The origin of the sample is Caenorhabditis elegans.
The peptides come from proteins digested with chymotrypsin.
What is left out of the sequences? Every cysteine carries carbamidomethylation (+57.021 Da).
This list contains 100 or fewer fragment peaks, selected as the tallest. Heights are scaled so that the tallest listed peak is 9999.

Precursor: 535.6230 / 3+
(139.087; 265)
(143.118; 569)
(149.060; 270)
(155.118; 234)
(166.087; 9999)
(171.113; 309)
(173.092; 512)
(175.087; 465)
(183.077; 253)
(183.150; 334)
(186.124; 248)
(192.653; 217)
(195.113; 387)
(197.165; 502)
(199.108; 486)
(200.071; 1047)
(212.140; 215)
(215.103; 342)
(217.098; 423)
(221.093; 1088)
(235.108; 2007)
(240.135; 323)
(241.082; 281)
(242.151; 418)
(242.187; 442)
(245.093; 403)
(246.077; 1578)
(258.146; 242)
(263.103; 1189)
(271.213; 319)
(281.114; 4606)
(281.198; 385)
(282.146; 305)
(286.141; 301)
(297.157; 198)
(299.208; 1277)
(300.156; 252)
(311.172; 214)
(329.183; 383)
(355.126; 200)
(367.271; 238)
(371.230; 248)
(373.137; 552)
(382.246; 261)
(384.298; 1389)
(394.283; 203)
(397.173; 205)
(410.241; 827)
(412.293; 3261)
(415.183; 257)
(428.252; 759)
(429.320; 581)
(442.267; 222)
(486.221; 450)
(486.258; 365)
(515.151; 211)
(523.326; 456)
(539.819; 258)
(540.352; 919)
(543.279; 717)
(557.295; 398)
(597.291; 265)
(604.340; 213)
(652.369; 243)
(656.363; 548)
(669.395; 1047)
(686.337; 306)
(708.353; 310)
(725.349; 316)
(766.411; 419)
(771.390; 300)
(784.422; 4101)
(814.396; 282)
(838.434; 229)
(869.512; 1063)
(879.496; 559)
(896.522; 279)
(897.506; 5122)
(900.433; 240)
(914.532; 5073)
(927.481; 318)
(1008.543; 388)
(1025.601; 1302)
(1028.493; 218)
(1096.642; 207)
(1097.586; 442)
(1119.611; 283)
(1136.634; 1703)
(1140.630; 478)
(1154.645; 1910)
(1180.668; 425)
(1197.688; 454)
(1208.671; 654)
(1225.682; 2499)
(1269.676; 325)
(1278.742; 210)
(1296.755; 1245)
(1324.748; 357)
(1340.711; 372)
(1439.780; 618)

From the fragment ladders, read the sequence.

Precursor neutral mass is 1603.847 Da (m/z 535.6230, charge state 3+).

Starting from water plus a proton (19.018), the y series reads from the C-terminus:
y1 166.087: +147.069 = F
y2 281.114: +115.027 = D
y(n) 708.353: +427.239 = residues left unassigned
Last y ion to MH+: 896.50 = residues left unassigned

In the b series, reading runs from the N-terminus and begins at a proton (1.007):
b2 186.124: +185.117 = a gap that could be G + K
b3 299.208: +113.084 = L/I
b4 412.293: +113.085 = L/I
b5 540.352: +128.059 = Q
b6 669.395: +129.043 = E
b7 784.422: +115.027 = D
b8 897.506: +113.084 = L/I
b9 1025.601: +128.095 = K
b10 1154.645: +129.044 = E
b11 1225.682: +71.037 = A
b12 1324.748: +99.066 = V
b13 1439.780: +115.032 = D
Going from the last b ion to the whole peptide (MH+ minus water): 147.06 = F

Together the steps give <185.117>LLQEDLKEAVDF, with each open stretch written as its mass. Any L could be I.

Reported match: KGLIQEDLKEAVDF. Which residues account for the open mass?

KG accounts for the 185.117 gap (calc. 185.116).
Calculated mass 1603.846 Da; observed 1603.847 Da.

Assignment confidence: 0.99
Fragment matches: 143.118 (internal GL-CO), 166.087 (y1), 171.113 (internal GL), 186.124 (b2), 215.103 (internal VD), 240.135 (internal KE-H2O), 242.151 (internal IQ), 242.187 (internal LK), 258.146 (internal KE), 263.103 (y2-H2O), 271.213 (a3), 281.114 (y2), 281.198 (b3-H2O), 282.146 (internal EAV-H2O), 286.141 (internal AVD), 299.208 (b3), 300.156 (internal EAV), 311.172 (internal KEA-H2O), 329.183 (internal KEA), 355.126 (internal QED-H2O), 371.230 (internal LKE), 373.137 (internal QED), 384.298 (a4), 394.283 (b4-H2O), 412.293 (b4), 415.183 (internal EAVD), 428.252 (internal KEAV), 442.267 (internal LKEA), 486.221 (internal IQED), 486.258 (internal EDLK), 523.326 (b5-NH3), 540.352 (b5), 597.291 (y10^2), 604.340 (b11-H2O^2), 652.369 (b6-NH3), 669.395 (b6), 708.353 (y6), 766.411 (b7-H2O), 784.422 (b7), 869.512 (a8), 879.496 (b8-H2O), 897.506 (b8), 1025.601 (b9), 1136.634 (b10-H2O), 1154.645 (b10), 1197.688 (a11), 1225.682 (b11), 1296.755 (a12), 1324.748 (b12), 1439.780 (b13)